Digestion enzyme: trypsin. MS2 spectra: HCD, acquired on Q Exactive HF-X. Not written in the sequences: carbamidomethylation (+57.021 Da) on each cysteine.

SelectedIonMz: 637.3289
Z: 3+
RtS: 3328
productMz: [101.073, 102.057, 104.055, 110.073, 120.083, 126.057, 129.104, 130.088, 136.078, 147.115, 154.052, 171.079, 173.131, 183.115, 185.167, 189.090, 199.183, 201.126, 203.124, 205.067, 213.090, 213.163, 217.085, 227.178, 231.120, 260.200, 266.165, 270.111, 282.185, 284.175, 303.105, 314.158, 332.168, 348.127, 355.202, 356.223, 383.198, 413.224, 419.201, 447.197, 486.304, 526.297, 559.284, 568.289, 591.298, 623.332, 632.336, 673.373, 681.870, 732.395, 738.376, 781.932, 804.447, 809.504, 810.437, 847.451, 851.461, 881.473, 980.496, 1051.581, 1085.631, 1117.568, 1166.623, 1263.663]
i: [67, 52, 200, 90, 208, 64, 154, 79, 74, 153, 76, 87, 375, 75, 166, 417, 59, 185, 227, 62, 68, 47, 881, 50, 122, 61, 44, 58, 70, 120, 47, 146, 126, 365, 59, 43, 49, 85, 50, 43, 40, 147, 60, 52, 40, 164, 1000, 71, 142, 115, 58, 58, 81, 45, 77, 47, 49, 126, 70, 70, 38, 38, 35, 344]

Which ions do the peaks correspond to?
y1 (147.12); y2 (284.18); y3 (413.22); y5 (673.37); y6 (810.44); y7 (881.47); y9 (1051.58); y11 (1263.66); y11^2 (632.34); y12^2 (681.87); y13^2 (732.40); y14^2 (781.93); y15^2 (847.45); b2 (217.09); b3 (348.13); b4 (447.20); y1-18 (129.10); y1-17 (130.09); y2-18 (266.17); y11-18^2 (623.33); a2 (189.09); a4 (419.20); int(VT-28) (173.13); int(VT-18) (183.12); int(VT) (201.13); int(MV-28) (203.12); int(PD) (213.09); int(MV) (231.12); int(PDG) (270.11); int(MVT-18) (314.16); int(MVT) (332.17); int(PDGI) (383.20); int(PDGIAH) (591.30); imm E (102.06); imm M (104.06); imm H (110.07); imm F (120.08)

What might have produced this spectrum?
SEMVTVPDGIAHFLEHK, confident

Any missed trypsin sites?
The peptide contains none.

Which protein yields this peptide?
Pitrilysin family protein (RAK27_06500, A0AAW9K7N5, Carnobacterium maltaromaticum), residues 56 to 72.

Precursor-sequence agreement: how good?
Referenced to the computed m/z of 637.3207, the error is +12.8 ppm.

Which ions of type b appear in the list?
b2, b3 and b4.